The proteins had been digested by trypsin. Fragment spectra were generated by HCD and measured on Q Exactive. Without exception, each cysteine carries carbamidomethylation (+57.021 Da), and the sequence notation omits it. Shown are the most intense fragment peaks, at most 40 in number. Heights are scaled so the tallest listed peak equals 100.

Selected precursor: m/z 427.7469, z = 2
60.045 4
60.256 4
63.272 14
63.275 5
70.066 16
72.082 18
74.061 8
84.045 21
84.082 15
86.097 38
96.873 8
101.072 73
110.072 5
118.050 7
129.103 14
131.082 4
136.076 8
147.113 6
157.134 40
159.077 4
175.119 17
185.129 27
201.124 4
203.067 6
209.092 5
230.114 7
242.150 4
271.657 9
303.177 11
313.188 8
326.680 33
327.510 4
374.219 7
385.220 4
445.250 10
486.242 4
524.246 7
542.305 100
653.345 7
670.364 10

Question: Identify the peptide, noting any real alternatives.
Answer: ALQPAAGAR
Confidence: 0.99

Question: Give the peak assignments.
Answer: immonium P at 70.066 | immonium Q-NH3 at 84.045 | immonium L/I at 86.097 | immonium Q at 101.072 | a2 at 157.134 | y1 at 175.119 | b2 at 185.129 | LQ internal at 242.150 | y6^2 at 271.657 | y3 at 303.177 | b3 at 313.188 | y4 at 374.219 | y5 at 445.250 | y6 at 542.305 | y7 at 670.364

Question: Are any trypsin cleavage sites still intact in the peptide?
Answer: The peptide contains none.

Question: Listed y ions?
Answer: y1, y3, y4, y5, y6 and y7.

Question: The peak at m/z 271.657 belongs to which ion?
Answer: Peak m/z 271.657 -> y6^2: the last 6 residues (PAAGAR), charge 2+.

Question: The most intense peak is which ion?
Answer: The ion y6 accounts for m/z 542.305: the last 6 residues (PAAGAR), charge 1+.